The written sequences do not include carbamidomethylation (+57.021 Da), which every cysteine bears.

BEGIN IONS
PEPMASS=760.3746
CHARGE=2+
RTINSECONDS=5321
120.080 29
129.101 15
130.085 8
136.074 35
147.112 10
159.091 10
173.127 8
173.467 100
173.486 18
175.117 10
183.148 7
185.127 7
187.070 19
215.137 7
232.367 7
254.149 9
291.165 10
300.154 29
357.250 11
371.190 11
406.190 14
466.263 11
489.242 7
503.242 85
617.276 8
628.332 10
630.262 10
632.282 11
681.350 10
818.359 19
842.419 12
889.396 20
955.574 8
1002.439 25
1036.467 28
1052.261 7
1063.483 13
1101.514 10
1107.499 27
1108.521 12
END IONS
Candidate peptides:
- EGIIAFAWEPN[Deamidated]GSK | 98%
Mods: deamidation on N11 | Chemical formula: C70H102N16O22 | Calculated monoisotopic mass: 1518.7355 Da | Mass error: -0.5 ppm | Intensity explained: 50% | Backbone bonds with an ion: 11 of 13 | Protein's organism: Labeo rohita | Precursor neutral mass: 1518.735 Da | Residues the ladder does not order: E1-G2, G12-S13
Labelled peaks: 147.11 y1; 291.17 y3; 406.19 y4; 503.24 y5; 632.28 y6; 818.36 y7; 889.40 y8; 1036.47 y9; 1107.50 y10; 187.07 b2; 300.15 b3; 129.10 y1-H2O; 130.09 y1-NH3; 466.26 b5-H2O; 185.13 int. IA; 120.08 immonium F; 159.09 immonium W

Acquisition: The biological source of the sample is Labeo rohita. Experimental condition: material: intestine tissue; treatment: vehicle (PBS injection); time: 48 hours post infection. Protease for the digest: trypsin. How were the spectra acquired? On Orbitrap Fusion, using HCD.